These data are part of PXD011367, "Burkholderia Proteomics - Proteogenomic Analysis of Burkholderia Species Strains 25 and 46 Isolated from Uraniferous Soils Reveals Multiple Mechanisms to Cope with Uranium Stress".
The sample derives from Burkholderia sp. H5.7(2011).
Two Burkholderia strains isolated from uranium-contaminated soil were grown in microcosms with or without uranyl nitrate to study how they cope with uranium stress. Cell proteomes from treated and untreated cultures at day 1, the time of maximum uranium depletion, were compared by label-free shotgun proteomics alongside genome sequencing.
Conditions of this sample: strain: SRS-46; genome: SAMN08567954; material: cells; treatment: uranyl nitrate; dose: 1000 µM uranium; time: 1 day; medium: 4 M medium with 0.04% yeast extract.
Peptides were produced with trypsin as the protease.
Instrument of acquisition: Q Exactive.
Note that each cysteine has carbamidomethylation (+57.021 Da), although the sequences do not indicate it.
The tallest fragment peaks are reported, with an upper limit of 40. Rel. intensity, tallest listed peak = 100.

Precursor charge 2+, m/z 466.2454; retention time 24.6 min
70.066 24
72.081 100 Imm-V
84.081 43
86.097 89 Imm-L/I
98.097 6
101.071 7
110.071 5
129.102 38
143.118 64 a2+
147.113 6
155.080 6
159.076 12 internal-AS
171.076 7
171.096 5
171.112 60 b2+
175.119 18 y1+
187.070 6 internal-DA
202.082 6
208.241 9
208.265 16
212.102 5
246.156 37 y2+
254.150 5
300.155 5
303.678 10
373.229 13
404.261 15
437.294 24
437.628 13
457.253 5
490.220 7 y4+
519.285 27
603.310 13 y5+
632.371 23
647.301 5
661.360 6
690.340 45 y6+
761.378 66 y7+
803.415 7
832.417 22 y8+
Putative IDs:
* VAASLEDAR: very high, 99%
Modifications: none
Elemental formula: C38H66N12O15
Calculated mass: 930.4771 Da
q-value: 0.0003
Precursor neutral mass: 930.476 Da
Residues whose order the peaks leave open: E6-D7